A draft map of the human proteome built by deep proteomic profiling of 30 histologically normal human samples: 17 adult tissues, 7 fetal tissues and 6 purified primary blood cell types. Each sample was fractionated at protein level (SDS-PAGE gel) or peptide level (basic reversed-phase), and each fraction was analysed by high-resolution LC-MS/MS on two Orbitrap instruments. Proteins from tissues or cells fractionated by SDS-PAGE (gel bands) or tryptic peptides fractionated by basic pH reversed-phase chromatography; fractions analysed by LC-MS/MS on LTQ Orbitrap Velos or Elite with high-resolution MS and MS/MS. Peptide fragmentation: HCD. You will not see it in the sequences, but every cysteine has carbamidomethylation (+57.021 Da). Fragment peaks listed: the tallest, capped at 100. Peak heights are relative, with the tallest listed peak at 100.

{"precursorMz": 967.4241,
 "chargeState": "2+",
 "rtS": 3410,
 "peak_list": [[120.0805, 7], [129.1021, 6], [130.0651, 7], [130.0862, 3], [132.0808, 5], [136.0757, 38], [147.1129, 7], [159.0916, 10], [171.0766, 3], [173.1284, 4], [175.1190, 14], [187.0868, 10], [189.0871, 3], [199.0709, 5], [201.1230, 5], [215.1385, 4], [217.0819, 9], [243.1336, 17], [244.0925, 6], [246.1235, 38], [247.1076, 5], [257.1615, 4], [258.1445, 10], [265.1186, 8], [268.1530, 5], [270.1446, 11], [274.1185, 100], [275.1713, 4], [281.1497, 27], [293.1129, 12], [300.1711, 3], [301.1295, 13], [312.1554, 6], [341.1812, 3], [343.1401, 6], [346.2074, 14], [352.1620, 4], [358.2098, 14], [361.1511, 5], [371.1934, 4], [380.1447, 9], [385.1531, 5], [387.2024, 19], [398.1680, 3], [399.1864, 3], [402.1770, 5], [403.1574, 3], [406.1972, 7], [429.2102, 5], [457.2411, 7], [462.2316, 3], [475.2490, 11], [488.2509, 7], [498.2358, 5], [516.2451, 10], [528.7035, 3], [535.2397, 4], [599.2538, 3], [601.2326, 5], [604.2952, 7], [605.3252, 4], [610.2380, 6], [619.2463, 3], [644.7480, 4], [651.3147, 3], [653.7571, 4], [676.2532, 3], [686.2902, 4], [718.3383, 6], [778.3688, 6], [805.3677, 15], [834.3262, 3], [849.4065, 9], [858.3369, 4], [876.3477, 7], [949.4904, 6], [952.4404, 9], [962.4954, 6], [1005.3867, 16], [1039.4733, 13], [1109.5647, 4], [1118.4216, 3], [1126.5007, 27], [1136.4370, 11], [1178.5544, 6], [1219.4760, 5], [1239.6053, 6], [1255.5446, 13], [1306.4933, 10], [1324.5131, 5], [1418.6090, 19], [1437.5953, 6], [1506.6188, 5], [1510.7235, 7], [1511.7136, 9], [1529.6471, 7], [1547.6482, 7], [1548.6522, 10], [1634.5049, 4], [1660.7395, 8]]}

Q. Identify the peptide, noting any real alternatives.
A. SWLEYESSFSNEEAQK, very strong, 99%

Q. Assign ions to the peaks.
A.
- 120.0805: Imm-F
- 129.1021: y1-H2O
- 130.0862: y1-NH3
- 136.0757: Imm-Y
- 147.1129: y1
- 159.0916: Imm-W
- 189.0871: internal-ES-CO
- 199.0709: internal-ES-H2O
- 215.1385: internal-LE-CO
- 217.0819: internal-ES
- 243.1336: internal-LE
- 244.0925: internal-NE
- 246.1235: a2
- 257.1615: y2-H2O
- 258.1445: y2-NH3
- 265.1186: internal-EY-CO
- 274.1185: b2
- 275.1713: y2
- 293.1129: internal-EY
- 300.1711: internal-WL
- 346.2074: y3
- 380.1447: internal-YES
- 387.2024: b3
- 406.1972: internal-LEY
- 429.2102: internal-WLE
- 457.2411: y4-H2O
- 475.2490: y4
- 488.2509: a4
- 498.2358: b4-H2O
- 516.2451: b4
- 535.2397: internal-LEYE
- 604.2952: y5
- 718.3383: y6
- 805.3677: y7
- 952.4404: y8
- 1039.4733: y9
- 1126.5007: y10
- 1255.5446: y11
- 1418.6090: y12
- 1529.6471: y13-H2O
- 1547.6482: y13
- 1548.6522: y13 13C
- 1660.7395: y14

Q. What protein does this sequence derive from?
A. Peptidyl-prolyl cis-trans isomerase FKBP4 (FKBP4, Q02790), residues 298 to 313.